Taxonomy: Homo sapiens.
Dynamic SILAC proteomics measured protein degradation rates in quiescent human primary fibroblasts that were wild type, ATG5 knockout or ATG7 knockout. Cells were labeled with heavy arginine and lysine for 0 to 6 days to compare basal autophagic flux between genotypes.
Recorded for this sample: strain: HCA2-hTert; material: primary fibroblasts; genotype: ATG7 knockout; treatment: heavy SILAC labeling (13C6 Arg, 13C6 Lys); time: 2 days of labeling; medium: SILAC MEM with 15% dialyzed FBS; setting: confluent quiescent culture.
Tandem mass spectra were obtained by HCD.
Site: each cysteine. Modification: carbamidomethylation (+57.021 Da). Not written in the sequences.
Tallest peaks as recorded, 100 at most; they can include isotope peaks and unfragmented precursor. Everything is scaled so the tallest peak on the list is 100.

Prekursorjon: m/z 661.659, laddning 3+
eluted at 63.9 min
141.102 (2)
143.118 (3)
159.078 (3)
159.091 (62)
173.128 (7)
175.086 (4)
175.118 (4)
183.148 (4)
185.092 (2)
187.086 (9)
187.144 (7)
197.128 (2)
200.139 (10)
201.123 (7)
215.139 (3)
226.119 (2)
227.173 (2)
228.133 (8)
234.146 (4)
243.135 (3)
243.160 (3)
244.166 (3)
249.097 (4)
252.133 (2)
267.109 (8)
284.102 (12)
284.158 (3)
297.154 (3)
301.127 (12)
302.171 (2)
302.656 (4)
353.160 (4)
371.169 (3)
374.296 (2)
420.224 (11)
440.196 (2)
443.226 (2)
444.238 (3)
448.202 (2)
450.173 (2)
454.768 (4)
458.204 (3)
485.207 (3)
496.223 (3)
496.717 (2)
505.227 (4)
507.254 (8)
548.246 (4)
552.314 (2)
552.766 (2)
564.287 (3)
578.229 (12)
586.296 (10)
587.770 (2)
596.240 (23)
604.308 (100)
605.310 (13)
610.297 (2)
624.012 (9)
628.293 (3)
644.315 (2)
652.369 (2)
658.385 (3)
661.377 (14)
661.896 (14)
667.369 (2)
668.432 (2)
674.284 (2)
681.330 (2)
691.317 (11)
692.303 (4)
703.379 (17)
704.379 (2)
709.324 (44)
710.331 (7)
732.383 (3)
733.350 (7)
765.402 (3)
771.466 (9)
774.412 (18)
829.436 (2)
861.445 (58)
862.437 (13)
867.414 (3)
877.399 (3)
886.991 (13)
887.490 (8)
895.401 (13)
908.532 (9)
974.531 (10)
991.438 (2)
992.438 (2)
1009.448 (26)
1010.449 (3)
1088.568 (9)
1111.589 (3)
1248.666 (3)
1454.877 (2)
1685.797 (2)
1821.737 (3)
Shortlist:
* EHSNQLWNISAVPSWSK | 0.99
Calculated mass: 1981.9646 Da
Intensity explained: 71%
Bond coverage: 12 of 16
Protein: Serine/threonine-protein phosphatase 2A activator (PTPA, Q15257)
Observed mass: 1981.955 Da
Order not shown by the fragments: E1-H2, S3-Q5, S16-K17
Fragment matches: 234.146 = y2 +SK; 420.224 = y3 +W; 507.254 = y4 +S; 604.308 = y5 +P; 302.656 = y5^2+; 703.379 = y6 +V; 774.412 = y7 +A; 861.445 = y8 +S; 974.531 = y9 +I; 1088.568 = y10 +N; 267.109 = b2 +EH; 596.240 = b5 +SNQ; 709.324 = b6 +L; 895.401 = b7 +W; 448.202 = b7^2+; 1009.448 = b8 +N; 505.227 = b8^2+; 586.296 = y5-18; 249.097 = b2-18; 450.173 = b4-18; 578.229 = b5-18; 691.317 = b6-18; 692.303 = b6-17; 877.399 = b7-18; 991.438 = b8-18; 496.223 = b8-18^2+; 496.717 = b8-17^2+; 552.766 = b9-18^2+; 681.330 = b12-18^2+; 867.414 = a7; 159.078 = int. SA; 173.128 = int. IS-28; 185.092 = int. PS; 197.128 = int. VP; 200.139 = int. NI-28; 201.123 = int. IS; 228.133 = int. NI; 284.158 = int. VPS; 301.127 = int. WN; 353.160 = int. PSW-18; 371.169 = int. PSW; 443.226 = int. SNQL; 458.204 = int. PSWS; 159.091 = imm W; 605.310 = y5 M+1; 704.379 = y6 M+1; 710.331 = b6 M+1; 992.438 = b8-18 M+1; 1010.449 = b8 M+1